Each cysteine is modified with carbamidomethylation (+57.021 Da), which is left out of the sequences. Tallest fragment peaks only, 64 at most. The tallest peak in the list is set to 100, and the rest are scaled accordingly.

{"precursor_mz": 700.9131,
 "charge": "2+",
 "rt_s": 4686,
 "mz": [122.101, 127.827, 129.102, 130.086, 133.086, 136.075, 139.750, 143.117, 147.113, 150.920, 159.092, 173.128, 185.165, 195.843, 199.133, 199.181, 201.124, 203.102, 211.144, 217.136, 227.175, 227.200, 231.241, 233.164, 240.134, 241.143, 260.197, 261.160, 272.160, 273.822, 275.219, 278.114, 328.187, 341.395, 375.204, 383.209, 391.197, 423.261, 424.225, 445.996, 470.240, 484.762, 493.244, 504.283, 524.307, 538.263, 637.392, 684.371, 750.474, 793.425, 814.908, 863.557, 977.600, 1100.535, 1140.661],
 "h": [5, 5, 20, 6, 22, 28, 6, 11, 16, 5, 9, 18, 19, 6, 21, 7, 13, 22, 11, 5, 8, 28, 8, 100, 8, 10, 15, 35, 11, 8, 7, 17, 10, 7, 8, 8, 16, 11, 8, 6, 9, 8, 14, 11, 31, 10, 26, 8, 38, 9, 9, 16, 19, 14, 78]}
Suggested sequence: FIYNLLITYLK (99%)
Modified residues: none; Calculated monoisotopic mass: 1399.8115 Da; Matched intensity: 59%; Bond coverage: 9 of 10; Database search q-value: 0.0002; Stretches of unproven order: F1-I2
Fragment assignments:
y1-18 129.102
y1-17 130.086
imm. Y 136.075
y1 147.113
internal LL-28 199.181
internal LL 227.175
a2 233.164
y2 260.197
b2 261.160
internal YN 278.114
internal IYN 391.197
y3 423.261
b3 424.225
internal IYNL 504.283
y4 524.307
b4 538.263
y5 637.392
y6 750.474
y7 863.557
y8 977.600
y9 1140.661

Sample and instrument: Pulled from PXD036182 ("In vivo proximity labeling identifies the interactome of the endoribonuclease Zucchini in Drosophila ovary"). Organism of origin: Drosophila melanogaster. Recorded for this sample: material: ovary; extract: streptavidin-enriched biotinylated peptides. The proteins were cleaved with trypsin. Fragment spectra were generated by HCD and measured on Orbitrap Eclipse.